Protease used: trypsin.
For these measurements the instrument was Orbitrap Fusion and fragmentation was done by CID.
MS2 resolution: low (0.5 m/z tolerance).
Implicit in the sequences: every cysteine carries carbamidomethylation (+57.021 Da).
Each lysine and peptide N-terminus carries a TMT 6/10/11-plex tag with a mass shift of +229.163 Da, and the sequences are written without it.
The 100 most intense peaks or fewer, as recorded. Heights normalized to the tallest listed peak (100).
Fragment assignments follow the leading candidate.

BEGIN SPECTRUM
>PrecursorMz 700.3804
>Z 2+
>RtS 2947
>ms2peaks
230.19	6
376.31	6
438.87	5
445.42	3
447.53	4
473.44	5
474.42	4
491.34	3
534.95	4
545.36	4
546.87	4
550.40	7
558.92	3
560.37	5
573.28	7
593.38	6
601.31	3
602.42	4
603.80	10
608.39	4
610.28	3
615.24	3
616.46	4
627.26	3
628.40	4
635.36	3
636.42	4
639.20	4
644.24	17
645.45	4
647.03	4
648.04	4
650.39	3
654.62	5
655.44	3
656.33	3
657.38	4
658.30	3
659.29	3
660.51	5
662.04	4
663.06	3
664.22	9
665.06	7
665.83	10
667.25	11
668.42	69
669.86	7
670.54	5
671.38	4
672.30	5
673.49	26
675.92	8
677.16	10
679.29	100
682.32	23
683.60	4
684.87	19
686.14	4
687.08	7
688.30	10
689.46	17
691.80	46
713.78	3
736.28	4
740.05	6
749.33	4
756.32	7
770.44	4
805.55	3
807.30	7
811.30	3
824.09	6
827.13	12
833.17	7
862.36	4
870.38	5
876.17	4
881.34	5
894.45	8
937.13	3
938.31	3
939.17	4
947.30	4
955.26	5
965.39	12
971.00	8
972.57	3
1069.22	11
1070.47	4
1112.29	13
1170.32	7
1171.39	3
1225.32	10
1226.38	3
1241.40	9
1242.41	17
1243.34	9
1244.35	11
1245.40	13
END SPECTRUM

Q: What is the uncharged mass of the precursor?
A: 1398.746 Da, calculated as (m/z − 1.00728) × 2.

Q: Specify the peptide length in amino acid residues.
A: The peptide has 10 residues.

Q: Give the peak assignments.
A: {"644.24": "b4", "807.30": "b5", "827.13": "y7", "876.17": "b6-H2O", "947.30": "b7-H2O", "955.26": "y8", "965.39": "b7", "1069.22": "y9", "1112.29": "b8", "1225.32": "b9", "1226.38": "b9 isotope"}

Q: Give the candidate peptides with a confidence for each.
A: TNQAYSAFLR
Conf.: 99%

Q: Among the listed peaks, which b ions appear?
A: b4, b5, b7, b8 and b9.

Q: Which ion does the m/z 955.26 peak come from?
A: The peak at m/z 955.26 is the ion y8, which here means the last 8 residues (QAYSAFLR), charge 1+.

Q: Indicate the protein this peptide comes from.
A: Membrane-associated phosphatidylinositol transfer protein 1 (PITPNM1, O00562), residues 539 to 548.

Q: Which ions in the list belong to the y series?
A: y7, y8 and y9.